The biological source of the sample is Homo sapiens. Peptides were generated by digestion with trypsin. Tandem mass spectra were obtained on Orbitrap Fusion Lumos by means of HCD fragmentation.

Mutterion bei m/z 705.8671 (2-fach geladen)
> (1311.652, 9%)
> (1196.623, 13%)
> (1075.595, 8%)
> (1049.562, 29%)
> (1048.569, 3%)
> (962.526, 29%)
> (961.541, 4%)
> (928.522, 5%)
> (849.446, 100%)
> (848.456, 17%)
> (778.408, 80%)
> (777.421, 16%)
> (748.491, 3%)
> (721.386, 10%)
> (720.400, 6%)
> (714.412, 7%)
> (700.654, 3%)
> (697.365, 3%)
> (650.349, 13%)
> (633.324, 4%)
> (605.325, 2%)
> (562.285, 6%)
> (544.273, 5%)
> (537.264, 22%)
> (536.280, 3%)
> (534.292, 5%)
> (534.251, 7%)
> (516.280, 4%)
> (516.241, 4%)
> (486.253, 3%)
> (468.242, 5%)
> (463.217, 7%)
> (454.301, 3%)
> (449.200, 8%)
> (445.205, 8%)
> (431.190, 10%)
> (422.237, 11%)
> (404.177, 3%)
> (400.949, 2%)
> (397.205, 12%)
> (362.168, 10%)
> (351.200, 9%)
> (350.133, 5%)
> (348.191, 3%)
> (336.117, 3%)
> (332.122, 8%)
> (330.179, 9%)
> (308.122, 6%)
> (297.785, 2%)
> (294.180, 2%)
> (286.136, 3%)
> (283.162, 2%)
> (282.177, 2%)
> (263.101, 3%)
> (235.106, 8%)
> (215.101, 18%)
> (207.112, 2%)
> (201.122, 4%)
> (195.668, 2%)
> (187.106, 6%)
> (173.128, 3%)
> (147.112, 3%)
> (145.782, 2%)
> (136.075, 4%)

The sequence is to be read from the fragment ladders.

Precursor: m/z 705.8671; charge: 2+; neutral mass: 1409.720 Da.

y series, read from the C-terminus, beginning at water plus a proton (19.018):
y1 147.112: +128.094 = K
y2 294.180: +147.068 = F
y3 351.200: +57.020 = G
y4 422.237: +71.037 = A
y5 537.264: +115.027 = maybe D
y6 650.349: +113.085 = L/I
y7 721.386: +71.037 = A
y8 778.408: +57.022 = G
y9 849.446: +71.038 = A
y10 962.526: +113.080 = L/I
y11 1049.562: +87.036 = S
y12 1196.623: +147.061 = F
y13 1311.652: +115.029 = D
From the last y ion to the intact peptide (MH+): 99.07 = V

The b-ion series, read from the N-terminus, with a start of 1.007 (one proton):
b2 215.101: +214.094 = a gap that could be D + V
b3 362.168: +147.067 = F
b4 449.200: +87.032 = S
b5 562.285: +113.085 = L/I
b6 633.324: +71.039 = A

So far the sequence reads VDFSLAGAL[115.027 Da]AGFK, with masses in place of the unread parts. Mass does not tell L from I, so L stands for either.

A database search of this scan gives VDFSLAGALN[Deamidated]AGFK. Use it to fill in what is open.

- N[Deamidated]: calculated 115.027, observed 115.027
Whole peptide: calculated 1409.719 Da, measured 1409.720.

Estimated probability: 98%
Peaks accounted for:
147.112 y1+
173.128 int(SL-CO)
187.106 a2+
201.122 int(SL)
207.112 int(FS-CO)
215.101 b2+
235.106 int(FS)
263.101 int(DF)
294.180 y2+
330.179 int(FSL-H2O)
332.122 int(DFS-H2O)
348.191 int(FSL)
350.133 int(DFS)
351.200 y3+
362.168 b3+
422.237 y4+
431.190 b4-H2O+
449.200 b4+
463.217 int(DFSL)
516.280 y11-H2O++
534.292 a5+
537.264 y5+
544.273 b5-H2O+
562.285 b5+
605.325 a6+
633.324 b6+
650.349 y6+
721.386 y7+
778.408 y8+
849.446 y9+
962.526 y10+
1049.562 y11+
1196.623 y12+
1311.652 y13+